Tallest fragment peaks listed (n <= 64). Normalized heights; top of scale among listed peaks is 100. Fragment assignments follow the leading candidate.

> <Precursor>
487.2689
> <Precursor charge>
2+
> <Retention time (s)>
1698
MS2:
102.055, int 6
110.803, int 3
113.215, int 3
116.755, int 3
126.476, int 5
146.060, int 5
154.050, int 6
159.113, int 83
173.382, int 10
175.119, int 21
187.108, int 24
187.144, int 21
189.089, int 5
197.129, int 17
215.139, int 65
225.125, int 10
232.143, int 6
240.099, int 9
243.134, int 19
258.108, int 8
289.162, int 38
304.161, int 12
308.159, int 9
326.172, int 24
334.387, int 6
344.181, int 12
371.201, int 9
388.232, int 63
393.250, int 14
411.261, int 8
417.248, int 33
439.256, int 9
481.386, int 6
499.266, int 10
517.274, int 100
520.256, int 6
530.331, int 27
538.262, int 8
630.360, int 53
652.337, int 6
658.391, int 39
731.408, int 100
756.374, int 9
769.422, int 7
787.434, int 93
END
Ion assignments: y1 +R = 175.119; y2 +G = 232.143; y3 +G = 289.162; y4 +V = 388.232; y5 +E = 517.274; y6 +L = 630.360; y7 +T = 731.408; b2 +EL = 243.134; b3 +T = 344.181; y4-NH3 = 371.201; y5-H2O = 499.266; b2-H2O = 225.125; b3-H2O = 326.172; b4-H2O = 439.256; a1 = 102.055; a2 = 215.139
ID: ELTLEVGGR
Confidence: confident
Modified residues: none
Formula: C41H72N12O15
Precursor error: -0.8 ppm
Share of listed intensity explained: 53%
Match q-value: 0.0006
Organism: Ferrimicrobium acidiphilum
Neutral mass: 972.523 Da
Residues the ladder does not order: E1-L2

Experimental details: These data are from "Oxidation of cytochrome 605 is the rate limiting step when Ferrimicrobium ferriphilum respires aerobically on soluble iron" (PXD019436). The sample is from Ferrimicrobium acidiphilum DSM 19497. Digest: trypsin. Instrument: Orbitrap Fusion, HCD.